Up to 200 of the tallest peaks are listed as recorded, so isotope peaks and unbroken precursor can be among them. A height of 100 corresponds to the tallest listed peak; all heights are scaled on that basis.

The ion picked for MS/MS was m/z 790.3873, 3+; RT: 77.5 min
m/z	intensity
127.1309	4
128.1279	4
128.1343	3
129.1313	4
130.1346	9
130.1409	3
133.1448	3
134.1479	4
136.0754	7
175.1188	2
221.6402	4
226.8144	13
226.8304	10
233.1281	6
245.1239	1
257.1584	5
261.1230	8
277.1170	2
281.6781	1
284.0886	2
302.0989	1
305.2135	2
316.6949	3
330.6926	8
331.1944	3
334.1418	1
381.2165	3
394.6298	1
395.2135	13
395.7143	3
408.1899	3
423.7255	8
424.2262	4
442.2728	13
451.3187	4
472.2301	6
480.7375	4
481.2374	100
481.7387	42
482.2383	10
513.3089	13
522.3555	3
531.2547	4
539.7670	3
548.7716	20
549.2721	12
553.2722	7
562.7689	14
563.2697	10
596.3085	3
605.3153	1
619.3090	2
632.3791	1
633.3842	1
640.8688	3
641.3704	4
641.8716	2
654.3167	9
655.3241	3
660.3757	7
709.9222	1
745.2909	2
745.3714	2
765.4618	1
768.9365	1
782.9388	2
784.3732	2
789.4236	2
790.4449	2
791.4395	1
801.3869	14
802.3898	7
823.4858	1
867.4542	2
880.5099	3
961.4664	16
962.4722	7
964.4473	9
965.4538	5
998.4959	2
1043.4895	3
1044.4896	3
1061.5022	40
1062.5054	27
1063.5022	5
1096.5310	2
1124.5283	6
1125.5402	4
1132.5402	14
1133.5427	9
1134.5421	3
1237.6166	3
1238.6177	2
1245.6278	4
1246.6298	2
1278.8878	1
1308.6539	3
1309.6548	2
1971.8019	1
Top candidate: (tmtpro)-HAFEGDYLAPYFTAGYSR (confident)
Mods: a TMTpro tag on the N-terminus
Monoisotopic mass: 2368.1449 Da
Mass error: -2.0 ppm
Intensity explained: 82%
Protein match: Uncharacterized protein (Bd3802, Q6MGW7)
Position in protein: 116-133
Taxon: Bdellovibrio bacteriovorus
Observed mass: 2368.140 Da
Identified fragments: 481.2374 = b6++, 481.7387 = b6++ isotope, 1061.5022 = y9+, 1062.5054 = y9+ isotope, 961.4664 = b6+, 801.3869 = y7+, 1132.5402 = y10+, 562.7689 = b7++, 395.2135 = b4++, 442.2728 = b1+, 513.3089 = b2+, 482.2383 = b6++ 2nd isotope, 563.2697 = b7++ isotope, 1133.5427 = y10+ isotope, 964.4473 = y8+, 130.1346 = tag reporter, 654.3167 = y6+, 330.6926 = b3++, 423.7255 = b5++, 261.1230 = int(PY), 136.0754 = Y immonium, 802.3898 = y7+ isotope, 962.4722 = b6+ isotope, 660.3757 = b3+, 553.2722 = y5+, 233.1281 = int(PY-CO), 472.2301 = b6-H2O++, 1124.5283 = b7+, 1063.5022 = y9+ 2nd isotope, 257.1584 = b2++, 965.4538 = y8+ isotope, 134.1479 = tag reporter, 424.2262 = b5++ isotope, 129.1313 = tag reporter, 127.1309 = tag reporter, 1125.5402 = b7+ isotope, 221.6402 = b1++, 531.2547 = y9++, 1245.6278 = y11+, 128.1279 = tag reporter, 1308.6539 = b9+, 1044.4896 = y9-H2O+ isotope, 408.1899 = y3-NH3+, 130.1409 = tag reporter, 1043.4895 = y9-H2O+, 133.1448 = tag reporter, 128.1343 = tag reporter, 1237.6166 = b8+, 1134.5421 = y10+ 2nd isotope, 655.3241 = y6+ isotope, 331.1944 = b3++ isotope, 395.7143 = b4++ isotope, 175.1188 = y1+, 1246.6298 = y11+ isotope, 619.3090 = b8++, 277.1170 = int(FE), 1096.5310 = a7+, 1309.6548 = b9+ isotope, 1238.6177 = b8+ isotope, 305.2135 = tag ion, 284.0886 = int(EGD-H2O), 302.0989 = int(EGD), 245.1239 = y2-NH3+, 632.3791 = a3+, 334.1418 = int(FEG)

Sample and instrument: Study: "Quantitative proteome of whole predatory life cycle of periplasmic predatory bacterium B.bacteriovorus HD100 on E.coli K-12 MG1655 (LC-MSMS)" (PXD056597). Sample from Bdellovibrio bacteriovorus HD100. Recorded for this sample: strain: HD100 and K-12 MG1655; material: cell pellet; genotype: wild type; medium: Ca/HEPES buffer. Enzyme: trypsin. The instrument in this experiment was Orbitrap Fusion Lumos.